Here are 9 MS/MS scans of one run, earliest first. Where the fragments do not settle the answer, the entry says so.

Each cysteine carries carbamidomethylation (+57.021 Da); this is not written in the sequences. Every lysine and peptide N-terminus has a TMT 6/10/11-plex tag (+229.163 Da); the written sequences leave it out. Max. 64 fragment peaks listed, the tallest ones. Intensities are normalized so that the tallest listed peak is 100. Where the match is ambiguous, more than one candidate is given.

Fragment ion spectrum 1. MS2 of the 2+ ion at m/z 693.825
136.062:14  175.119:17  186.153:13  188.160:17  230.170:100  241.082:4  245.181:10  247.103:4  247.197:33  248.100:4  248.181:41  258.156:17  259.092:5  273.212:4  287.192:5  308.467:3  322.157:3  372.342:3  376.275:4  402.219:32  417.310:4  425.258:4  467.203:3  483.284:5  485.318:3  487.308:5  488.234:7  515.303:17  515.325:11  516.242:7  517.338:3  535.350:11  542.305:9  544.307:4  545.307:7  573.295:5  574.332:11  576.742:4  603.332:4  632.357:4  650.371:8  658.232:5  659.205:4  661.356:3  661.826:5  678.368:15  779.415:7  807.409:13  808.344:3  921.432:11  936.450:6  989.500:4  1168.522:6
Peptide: GDLYEEEM[Oxidation]R, high
PTMs: oxidation on M8 | Calculated monoisotopic mass: 1385.6336 Da | Protein: Vimentin (VIM, P08670) | Location: 147-155 | Taxon: Homo sapiens
Explained peaks: 175.119 (y1) | 322.157 (y2) | 287.192 (b1) | 402.219 (b2) | 515.303 (b3) | 678.368 (b4) | 807.409 (b5) | 936.450 (b6) | 258.156 (y2-CH4SO) | 516.242 (y4-CH4SO) | 808.344 (y6-CH4SO) | 921.432 (y7-CH4SO) | 487.308 (a3) | 650.371 (a4) | 779.415 (a5) | 661.826 (precursor-CH4SO++) | 230.170 (intact tag)

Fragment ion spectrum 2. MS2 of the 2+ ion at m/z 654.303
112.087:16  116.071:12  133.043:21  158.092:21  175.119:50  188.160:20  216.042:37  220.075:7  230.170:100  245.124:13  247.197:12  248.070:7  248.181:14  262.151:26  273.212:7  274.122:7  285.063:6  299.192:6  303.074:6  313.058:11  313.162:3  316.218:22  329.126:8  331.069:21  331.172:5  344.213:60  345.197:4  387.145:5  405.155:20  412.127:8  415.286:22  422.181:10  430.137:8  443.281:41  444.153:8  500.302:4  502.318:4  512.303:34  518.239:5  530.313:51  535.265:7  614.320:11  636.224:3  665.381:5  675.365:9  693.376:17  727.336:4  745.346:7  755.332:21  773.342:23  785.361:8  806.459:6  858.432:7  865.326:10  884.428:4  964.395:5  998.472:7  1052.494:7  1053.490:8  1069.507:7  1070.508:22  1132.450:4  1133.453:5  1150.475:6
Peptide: NVSY[Phospho]ICSR, fairly high
PTMs: phosphorylation on Y4 | Calculated monoisotopic mass: 1306.5944 Da
Explained peaks: 175.119 (y1) | 262.151 (y2) | 422.181 (y3) | 535.265 (y4) | 865.326 (y6) | 964.395 (y7) | 344.213 (b1) | 443.281 (b2) | 530.313 (b3) | 773.342 (b4) | 158.092 (y1-NH3) | 245.124 (y2-NH3) | 405.155 (y3-NH3) | 518.239 (y4-NH3) | 512.303 (b3-H2O) | 755.332 (b4-H2O) | 316.218 (a1) | 415.286 (a2) | 502.318 (a3) | 745.346 (a4) | 220.075 (CS-CO internal) | 248.070 (CS internal) | 274.122 (IC internal) | 303.074 (SY[Phospho]-CO internal) | 313.058 (SY[Phospho]-H2O internal) | 331.069 (SY[Phospho] internal) | 412.127 (VSY[Phospho]-H2O internal) | 430.137 (VSY[Phospho] internal) | 444.153 (SY[Phospho]I internal) | 112.087 (immonium R-NH3) | 133.043 (immonium C(cam)) | 216.042 (immonium Y(ph)) | 230.170 (intact tag)

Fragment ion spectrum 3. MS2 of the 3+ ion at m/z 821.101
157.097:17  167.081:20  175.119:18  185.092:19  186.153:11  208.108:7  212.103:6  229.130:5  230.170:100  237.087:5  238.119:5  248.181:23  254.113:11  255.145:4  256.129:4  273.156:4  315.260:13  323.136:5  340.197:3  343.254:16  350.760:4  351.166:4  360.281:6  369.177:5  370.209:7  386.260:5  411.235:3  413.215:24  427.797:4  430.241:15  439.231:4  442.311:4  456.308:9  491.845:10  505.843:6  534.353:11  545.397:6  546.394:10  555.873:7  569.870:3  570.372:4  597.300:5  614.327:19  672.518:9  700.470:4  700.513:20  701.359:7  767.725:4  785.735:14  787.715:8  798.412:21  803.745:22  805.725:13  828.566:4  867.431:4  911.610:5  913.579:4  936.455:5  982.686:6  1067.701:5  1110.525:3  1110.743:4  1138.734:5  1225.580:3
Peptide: LKPGGVGAPSSSS[Phospho]PSPSPSAR, fairly high
PTMs: phosphorylation on S13 | Calculated monoisotopic mass: 2460.2779 Da | Protein: Symplekin (SYMPK, Q92797) | Location: 1159-1179 | Taxon: Homo sapiens
Explained peaks: 175.119 (y1) | 430.241 (y4) | 614.327 (y6) | 701.359 (y7) | 798.412 (y8) | 343.254 (b1) | 700.513 (b2) | 350.760 (b2++) | 427.797 (b4++) | 911.610 (b5) | 456.308 (b5++) | 505.843 (b6++) | 1067.701 (b7) | 534.353 (b7++) | 1138.734 (b8) | 569.870 (b8++) | 229.130 (y2-NH3) | 413.215 (y4-NH3) | 597.300 (y6-NH3) | 867.431 (y9-H3PO4) | 1225.580 (y13-H3PO4) | 315.260 (a1) | 672.518 (a2) | 1110.743 (a8) | 212.103 (PGG internal) | 238.119 (APS-H2O internal) | 256.129 (APS internal) | 369.177 (PSPS internal) | 439.231 (PGGVGA internal) | 230.170 (intact tag) | 570.372 (b8++ iso1)

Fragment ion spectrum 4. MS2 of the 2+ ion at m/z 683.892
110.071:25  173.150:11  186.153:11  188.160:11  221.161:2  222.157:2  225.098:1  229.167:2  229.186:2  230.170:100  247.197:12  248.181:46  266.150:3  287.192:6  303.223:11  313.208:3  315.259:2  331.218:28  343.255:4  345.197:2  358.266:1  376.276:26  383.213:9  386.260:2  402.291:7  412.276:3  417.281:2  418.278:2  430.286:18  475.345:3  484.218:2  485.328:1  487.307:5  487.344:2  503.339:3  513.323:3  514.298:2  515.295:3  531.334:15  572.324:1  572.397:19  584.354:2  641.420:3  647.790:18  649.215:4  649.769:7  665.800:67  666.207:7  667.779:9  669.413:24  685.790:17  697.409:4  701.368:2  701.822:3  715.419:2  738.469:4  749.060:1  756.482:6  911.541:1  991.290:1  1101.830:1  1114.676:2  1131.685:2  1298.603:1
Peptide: TVTPS[Phospho]PVK, medium; TVT[Phospho]PSPVK, very low
The site of the modification is ambiguous.
Protein: Nuclear ubiquitous casein and cyclin-dependent kinase substrate 1 (NUCKS1, Q9H1E3) | Location: 177-184 | Taxon: Homo sapiens
Explained peaks (first sequence): 376.276 (y1) | 475.345 (y2) | 572.397 (y3) | 331.218 (b1) | 430.286 (b2) | 531.334 (b3) | 358.266 (y1-H2O) | 641.420 (y4-H3PO4) | 738.469 (y5-H3PO4) | 412.276 (b2-H2O) | 513.323 (b3-H2O) | 697.409 (b5-H3PO4) | 303.223 (a1) | 402.291 (a2) | 503.339 (a3) | 230.170 (intact tag)

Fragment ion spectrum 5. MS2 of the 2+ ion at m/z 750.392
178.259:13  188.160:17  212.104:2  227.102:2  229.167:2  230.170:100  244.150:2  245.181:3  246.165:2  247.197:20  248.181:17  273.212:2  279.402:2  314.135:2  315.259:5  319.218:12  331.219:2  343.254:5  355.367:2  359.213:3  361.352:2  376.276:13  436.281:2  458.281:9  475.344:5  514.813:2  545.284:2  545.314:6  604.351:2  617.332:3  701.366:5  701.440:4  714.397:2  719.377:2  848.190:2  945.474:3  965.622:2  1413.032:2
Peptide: IDSSS[Phospho]PEVK, medium; IDSS[Phospho]SPEVK, very low
The site of the modification is ambiguous.
Protein: Poly(rC)-binding protein 1 (PCBP1, Q15365) | Location: 260-268 | Taxon: Homo sapiens
Explained peaks (first sequence): 376.276 (y1) | 475.344 (y2) | 701.440 (y4) | 343.254 (b1) | 458.281 (b2) | 545.314 (b3) | 701.366 (b5-H3PO4) | 315.259 (a1) | 230.170 (intact tag)

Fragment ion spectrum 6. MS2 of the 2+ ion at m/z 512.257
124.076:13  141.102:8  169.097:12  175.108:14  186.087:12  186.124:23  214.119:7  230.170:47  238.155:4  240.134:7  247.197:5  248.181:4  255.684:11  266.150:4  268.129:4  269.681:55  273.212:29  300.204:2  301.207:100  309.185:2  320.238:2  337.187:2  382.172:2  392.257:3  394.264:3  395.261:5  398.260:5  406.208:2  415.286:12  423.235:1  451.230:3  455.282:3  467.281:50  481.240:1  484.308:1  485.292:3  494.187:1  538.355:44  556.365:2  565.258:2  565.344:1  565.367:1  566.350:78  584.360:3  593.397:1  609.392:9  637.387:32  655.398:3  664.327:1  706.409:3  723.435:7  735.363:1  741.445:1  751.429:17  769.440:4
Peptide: APS[Phospho]VANVG, high
PTMs: phosphorylation on S3 | Calculated monoisotopic mass: 1022.5001 Da | Protein: Filamin-A (FLNA, P21333) | Location: 2150-2157 | Taxon: Homo sapiens
Explained peaks: 175.108 (y2) | 301.207 (b1) | 398.260 (b2) | 565.258 (b3) | 664.327 (b4) | 735.363 (b5) | 467.281 (b3-H3PO4) | 566.350 (b4-H3PO4) | 637.387 (b5-H3PO4) | 751.429 (b6-H3PO4) | 273.212 (a1) | 186.087 (AN internal) | 186.124 (NV-CO internal) | 214.119 (NV internal) | 230.170 (intact tag)

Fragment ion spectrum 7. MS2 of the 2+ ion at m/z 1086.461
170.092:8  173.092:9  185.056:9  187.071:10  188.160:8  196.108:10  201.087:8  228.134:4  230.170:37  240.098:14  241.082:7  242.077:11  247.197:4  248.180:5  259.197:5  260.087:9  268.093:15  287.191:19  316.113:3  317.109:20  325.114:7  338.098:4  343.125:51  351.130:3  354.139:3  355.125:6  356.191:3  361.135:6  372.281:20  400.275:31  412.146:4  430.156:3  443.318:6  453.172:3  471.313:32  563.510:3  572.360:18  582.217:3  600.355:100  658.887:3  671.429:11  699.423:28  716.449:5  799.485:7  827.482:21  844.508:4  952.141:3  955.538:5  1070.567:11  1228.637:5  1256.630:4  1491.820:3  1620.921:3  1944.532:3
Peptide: GLAEVQQDGEAEEGATS[Phospho]DG, medium; GLAEVQQDGEAEEGAT[Phospho]SDG, very low
The site of the modification is ambiguous.
Protein: A-kinase anchor protein 12 (AKAP12, Q02952) | Location: 582-600 | Taxon: Homo sapiens
Explained peaks (first sequence): 287.191 (b1) | 400.275 (b2) | 471.313 (b3) | 600.355 (b4) | 699.423 (b5) | 827.482 (b6) | 955.538 (b7) | 1070.567 (b8) | 1256.630 (b10) | 260.087 (y3-H3PO4) | 361.135 (y4-H3PO4) | 259.197 (a1) | 372.281 (a2) | 443.318 (a3) | 572.360 (a4) | 671.429 (a5) | 799.485 (a6) | 1228.637 (a10) | 173.092 (AT internal) | 187.071 (GE internal) | 201.087 (AE internal) | 228.134 (VQ internal) | 316.113 (EEG internal) | 356.191 (VQQ internal) | 430.156 (QDGE internal) | 230.170 (intact tag)

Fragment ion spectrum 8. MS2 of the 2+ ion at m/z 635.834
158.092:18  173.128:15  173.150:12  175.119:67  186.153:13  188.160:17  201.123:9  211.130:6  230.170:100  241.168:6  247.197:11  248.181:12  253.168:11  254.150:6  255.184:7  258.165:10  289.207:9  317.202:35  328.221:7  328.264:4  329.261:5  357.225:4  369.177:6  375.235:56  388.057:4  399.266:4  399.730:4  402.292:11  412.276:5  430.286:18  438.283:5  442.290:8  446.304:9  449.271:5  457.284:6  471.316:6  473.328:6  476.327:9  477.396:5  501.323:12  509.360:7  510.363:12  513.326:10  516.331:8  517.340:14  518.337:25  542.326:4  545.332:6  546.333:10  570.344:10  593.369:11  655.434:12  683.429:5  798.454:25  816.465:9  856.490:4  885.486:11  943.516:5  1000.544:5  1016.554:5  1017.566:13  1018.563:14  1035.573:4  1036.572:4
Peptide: SLAS[Phospho]LDSLR, high
PTMs: phosphorylation on S4 | Calculated monoisotopic mass: 1269.6533 Da | Protein: Catenin delta-1 (CTNND1, O60716) | Location: 346-354 | Taxon: Homo sapiens
Explained peaks: 175.119 (y1) | 375.235 (y3) | 317.202 (b1) | 430.286 (b2) | 501.323 (b3) | 158.092 (y1-NH3) | 357.225 (y3-H2O) | 856.490 (y8-H3PO4) | 412.276 (b2-H2O) | 570.344 (b4-H3PO4) | 683.429 (b5-H3PO4) | 798.454 (b6-H3PO4) | 885.486 (b7-H3PO4) | 289.207 (a1) | 402.292 (a2) | 473.328 (a3) | 230.170 (intact tag)

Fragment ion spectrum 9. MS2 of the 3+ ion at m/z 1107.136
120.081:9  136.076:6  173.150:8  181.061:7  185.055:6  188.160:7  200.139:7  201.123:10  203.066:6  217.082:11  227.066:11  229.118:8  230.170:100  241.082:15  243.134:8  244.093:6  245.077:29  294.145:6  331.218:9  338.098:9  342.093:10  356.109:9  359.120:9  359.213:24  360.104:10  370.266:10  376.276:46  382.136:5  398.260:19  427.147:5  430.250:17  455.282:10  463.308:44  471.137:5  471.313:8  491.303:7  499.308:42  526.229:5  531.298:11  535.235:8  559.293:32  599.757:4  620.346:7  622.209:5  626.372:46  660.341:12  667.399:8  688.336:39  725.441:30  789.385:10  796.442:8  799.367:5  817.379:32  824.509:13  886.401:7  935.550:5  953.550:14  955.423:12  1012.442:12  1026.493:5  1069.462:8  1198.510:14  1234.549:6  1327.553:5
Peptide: PATPAEDDEDDDIDLFGS[Phospho]DNEEEDK, fairly high
PTMs: phosphorylation on S18 | Calculated monoisotopic mass: 3318.3866 Da | Protein: Elongation factor 1-delta (EEF1D, P29692) | Location: 145-169 | Taxon: Homo sapiens
Explained peaks: 376.276 (y1) | 491.303 (y2) | 620.346 (y3) | 398.260 (b2) | 499.308 (b3) | 667.399 (b5) | 796.442 (b6) | 1026.493 (b8) | 370.266 (a2) | 471.313 (a3) | 120.081 (immonium F) | 230.170 (intact tag)

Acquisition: The sample was taken from Homo sapiens. The study asks how the orphan receptor GPR146 shapes protein abundance and phosphorylation signalling in human SGBS preadipocytes. Control and GPR146 knockdown cells (three replicates each) were multiplexed with TMT6plex and analysed as total proteome input and as TiO2-enriched phosphopeptides, each fractionated by high-pH reversed phase. Urea lysis, TCEP/chloroacetamide, Lys-C/trypsin digestion, HLB desalting; TiO2 phosphopeptide enrichment; TMT6plex labelling, pooling, high-pH RP fractionation; nLC1000 with 50 cm EasySpray C18, 70 min gradient, Orbitrap Fusion Lumos DDA positive mode, HCD. Sample details: strain: SGBS; material: preadipocyte cells; extract: TiO2-enriched phosphopeptides; multiplexed conditions: control and GPR146 knockdown, 3 replicates each. Protein digestion was performed with trypsin. The spectra come from Orbitrap Fusion Lumos, and fragmentation was by HCD.